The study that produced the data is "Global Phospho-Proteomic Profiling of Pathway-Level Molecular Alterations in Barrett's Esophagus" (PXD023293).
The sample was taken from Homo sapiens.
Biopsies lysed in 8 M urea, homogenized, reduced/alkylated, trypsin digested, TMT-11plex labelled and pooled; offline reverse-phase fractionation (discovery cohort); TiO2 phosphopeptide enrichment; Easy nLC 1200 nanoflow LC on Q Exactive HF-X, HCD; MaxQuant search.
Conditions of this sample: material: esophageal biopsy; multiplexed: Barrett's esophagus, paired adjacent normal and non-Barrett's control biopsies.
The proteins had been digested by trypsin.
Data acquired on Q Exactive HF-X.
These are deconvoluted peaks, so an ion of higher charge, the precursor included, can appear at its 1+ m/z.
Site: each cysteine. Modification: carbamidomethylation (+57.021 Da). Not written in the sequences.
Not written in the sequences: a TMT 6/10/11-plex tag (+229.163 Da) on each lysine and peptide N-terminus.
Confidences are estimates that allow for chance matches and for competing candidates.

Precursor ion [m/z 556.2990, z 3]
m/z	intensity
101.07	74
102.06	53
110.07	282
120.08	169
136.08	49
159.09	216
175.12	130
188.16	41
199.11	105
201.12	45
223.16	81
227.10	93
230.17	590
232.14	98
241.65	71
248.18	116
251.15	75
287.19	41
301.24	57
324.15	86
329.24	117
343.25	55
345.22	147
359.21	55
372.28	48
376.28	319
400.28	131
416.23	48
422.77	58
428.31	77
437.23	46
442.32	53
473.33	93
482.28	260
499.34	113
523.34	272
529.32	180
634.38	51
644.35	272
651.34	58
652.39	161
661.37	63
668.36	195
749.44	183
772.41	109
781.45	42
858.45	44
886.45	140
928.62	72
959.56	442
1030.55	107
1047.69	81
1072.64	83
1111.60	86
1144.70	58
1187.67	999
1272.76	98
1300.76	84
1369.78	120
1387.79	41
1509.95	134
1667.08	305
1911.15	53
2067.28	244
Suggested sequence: GLEDQNLWHIGR (prob. 99%)
Modified residues: only the fixed ones
Bond coverage: 11 of 11
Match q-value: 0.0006
Protein match: Nectin-4 (NECTIN4, Q96NY8)
Observed mass: 1665.875 Da
Order not fixed by the main ion series: none
Annotation: 175.12 y(1); 232.14 y(2); 345.22 y(3); 482.28 y(4); 241.65 y(4)(2+); 668.36 y(5); 781.45 y(6); 287.19 b(1); 400.28 b(2); 529.32 b(3); 644.35 b(4); 772.41 b(5); 886.45 b(6); 651.34 y(5)-NH3; 372.28 a(2); 858.45 a(6); 437.23 internal LWH; 101.07 imm(Q); 102.06 imm(E); 110.07 imm(H); 159.09 imm(W); 230.17 intact tag